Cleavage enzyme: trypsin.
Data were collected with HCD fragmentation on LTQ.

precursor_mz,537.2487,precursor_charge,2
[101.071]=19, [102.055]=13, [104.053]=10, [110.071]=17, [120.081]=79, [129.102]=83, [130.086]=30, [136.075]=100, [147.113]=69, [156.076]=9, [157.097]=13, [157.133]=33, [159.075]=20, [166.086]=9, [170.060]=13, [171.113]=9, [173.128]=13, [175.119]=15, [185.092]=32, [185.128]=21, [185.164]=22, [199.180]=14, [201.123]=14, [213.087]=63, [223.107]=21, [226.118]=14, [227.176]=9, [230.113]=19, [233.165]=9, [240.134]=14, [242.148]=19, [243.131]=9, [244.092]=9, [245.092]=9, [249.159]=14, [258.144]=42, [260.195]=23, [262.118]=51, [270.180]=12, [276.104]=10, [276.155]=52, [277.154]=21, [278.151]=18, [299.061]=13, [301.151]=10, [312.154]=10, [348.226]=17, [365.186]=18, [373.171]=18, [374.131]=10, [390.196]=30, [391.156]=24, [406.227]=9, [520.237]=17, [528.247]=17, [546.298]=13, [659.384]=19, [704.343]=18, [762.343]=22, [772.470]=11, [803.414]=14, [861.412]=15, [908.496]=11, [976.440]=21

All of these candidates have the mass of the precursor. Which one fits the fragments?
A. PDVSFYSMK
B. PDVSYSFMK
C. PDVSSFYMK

Option: A; peptide: PDVSFYSMK. Matched fragment ions of the b and y series: 9 for A, 7 for B and 7 for C.

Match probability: 0.90
Peak identities: 104.053 is imm(M); 120.081 is imm(F); 129.102 is y_1-H2O; 130.086 is y_1-NH3; 136.075 is imm(Y); 147.113 is y_1; 185.092 is a_2; 213.087 is b_2; 278.151 is y_2; 312.154 is b_3; 365.186 is y_3; 528.247 is y_4; 762.343 is y_6; 861.412 is y_7; 976.440 is y_8